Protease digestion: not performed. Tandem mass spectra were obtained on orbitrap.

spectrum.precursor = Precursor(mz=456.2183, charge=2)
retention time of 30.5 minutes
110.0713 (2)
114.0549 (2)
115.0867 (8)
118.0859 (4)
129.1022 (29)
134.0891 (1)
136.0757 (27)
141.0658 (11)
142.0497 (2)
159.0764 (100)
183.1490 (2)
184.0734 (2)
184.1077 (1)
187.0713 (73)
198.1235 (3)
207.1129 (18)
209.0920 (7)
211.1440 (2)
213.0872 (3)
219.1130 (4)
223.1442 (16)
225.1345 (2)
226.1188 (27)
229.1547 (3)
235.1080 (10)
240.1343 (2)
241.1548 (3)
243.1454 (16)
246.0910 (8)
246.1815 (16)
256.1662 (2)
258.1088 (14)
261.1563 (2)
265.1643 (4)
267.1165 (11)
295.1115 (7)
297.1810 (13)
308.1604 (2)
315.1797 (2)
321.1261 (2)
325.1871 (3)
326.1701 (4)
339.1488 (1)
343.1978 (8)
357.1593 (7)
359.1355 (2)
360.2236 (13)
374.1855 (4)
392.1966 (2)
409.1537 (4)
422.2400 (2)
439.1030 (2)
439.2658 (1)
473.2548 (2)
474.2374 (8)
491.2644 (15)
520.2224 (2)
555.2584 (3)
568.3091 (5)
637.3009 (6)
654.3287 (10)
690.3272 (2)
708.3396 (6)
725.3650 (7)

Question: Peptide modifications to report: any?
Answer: None.

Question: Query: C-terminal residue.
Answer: Valine (V).

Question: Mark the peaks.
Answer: y1 118.0859 | immonium Y 136.0757 | a2 159.0764 | b2 187.0713 | internal-AY-CO 207.1129 | y2-NH3 229.1547 | internal-AY 235.1080 | internal-NK 243.1454 | internal-MN 246.0910 | y2 246.1815 | b3 258.1088 | internal-YM-CO 267.1165 | internal-YM 295.1115 | y3-NH3 343.1978 | y3 360.2236 | internal-MNK 374.1855 | internal-YMN 409.1537 | y4-H2O 473.2548 | y4-NH3 474.2374 | y4 491.2644 | y5-NH3 637.3009 | y5 654.3287 | y6-NH3 708.3396 | y6 725.3650

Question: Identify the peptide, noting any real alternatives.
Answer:
#1 DAAYMNKV, probability 99%